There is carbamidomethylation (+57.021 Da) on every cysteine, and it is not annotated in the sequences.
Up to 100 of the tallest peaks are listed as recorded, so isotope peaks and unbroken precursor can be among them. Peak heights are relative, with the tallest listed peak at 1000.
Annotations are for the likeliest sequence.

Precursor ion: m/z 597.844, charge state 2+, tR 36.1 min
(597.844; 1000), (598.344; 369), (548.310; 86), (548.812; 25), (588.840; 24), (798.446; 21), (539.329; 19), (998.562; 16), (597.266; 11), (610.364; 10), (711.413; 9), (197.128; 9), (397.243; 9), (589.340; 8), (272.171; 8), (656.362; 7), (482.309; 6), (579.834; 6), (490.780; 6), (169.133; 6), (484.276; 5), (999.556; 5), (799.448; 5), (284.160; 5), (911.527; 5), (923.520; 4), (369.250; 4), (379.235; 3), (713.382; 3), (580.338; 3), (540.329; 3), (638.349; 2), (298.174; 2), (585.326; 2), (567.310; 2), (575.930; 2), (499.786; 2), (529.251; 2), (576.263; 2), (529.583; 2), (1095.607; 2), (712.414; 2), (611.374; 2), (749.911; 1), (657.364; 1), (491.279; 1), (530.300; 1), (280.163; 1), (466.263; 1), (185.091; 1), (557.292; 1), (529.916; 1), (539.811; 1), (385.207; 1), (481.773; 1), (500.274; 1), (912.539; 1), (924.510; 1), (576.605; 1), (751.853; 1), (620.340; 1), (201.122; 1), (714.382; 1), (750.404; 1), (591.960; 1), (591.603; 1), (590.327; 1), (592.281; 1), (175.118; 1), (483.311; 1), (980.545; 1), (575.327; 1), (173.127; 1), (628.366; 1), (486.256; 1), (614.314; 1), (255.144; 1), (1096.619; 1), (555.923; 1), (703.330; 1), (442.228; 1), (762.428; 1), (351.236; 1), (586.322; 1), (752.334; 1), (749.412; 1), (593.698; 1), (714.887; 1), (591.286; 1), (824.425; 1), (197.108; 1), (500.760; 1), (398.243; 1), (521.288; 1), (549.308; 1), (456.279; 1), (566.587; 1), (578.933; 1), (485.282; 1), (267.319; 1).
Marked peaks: y1 = 175.118 | y2 = 272.171 | y4 = 482.309 | y5 = 539.329 | y6 = 610.364 | y7 = 711.413 | y8 = 798.446 | y9 = 911.527 | y10 = 998.562 | y10²⁺ = 499.786 | y11 = 1095.607 | y11²⁺ = 548.310 | b2 = 197.128 | b3 = 284.160 | b4 = 397.243 | b5 = 484.276 | b6 = 585.326 | b7 = 656.362 | b8 = 713.382 | b10 = 923.520 | y2-NH3 = 255.144 | y10-H2O = 980.545 | y10-H2O²⁺ = 490.780 | b4-H2O = 379.235 | b5-H2O = 466.263 | b6-H2O = 567.310 | b7-H2O = 638.349 | a2 = 169.133 | a4 = 369.250 | a5 = 456.279 | a7 = 628.366 | precursor-H2O²⁺ = 588.840 | precursor²⁺ = 597.844 | int(SL-CO) = 173.127 | int(PS) = 185.091 | int(SL) = 201.122 | int(PSL-H2O) = 280.163 | int(PSL) = 298.174 | int(PSLS) = 385.207 | int(PSLST) = 486.256 | int(PSLSTA) = 557.292 | b4+i = 398.243 | y4+i = 483.311 | b5+i = 485.282 | y10-H2O²⁺+i = 491.279 | y5+i = 540.329 | y11²⁺+i = 548.812 | y11²⁺+2i = 549.308 | precursor-H2O²⁺+i = 589.340 | precursor²⁺+i = 598.344 | b7+i = 657.364 | y7+i = 712.414 | b8+i = 714.382 | y8+i = 799.448 | y11+i = 1096.619
Call: VPSLSTAGPIPR (prob. 0.99)
Mods: none; Chemical formula: C53H91N15O16; Calculated mass: 1193.6768 Da; Matched intensity: 97%; Stretches of unproven order: P9-I10

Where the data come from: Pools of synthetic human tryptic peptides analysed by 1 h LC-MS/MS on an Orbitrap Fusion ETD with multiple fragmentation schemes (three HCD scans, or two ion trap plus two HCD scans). Recorded for this sample: run type: standard. Dissociation method: HCD. No biological sample was used; the peptides were synthesised.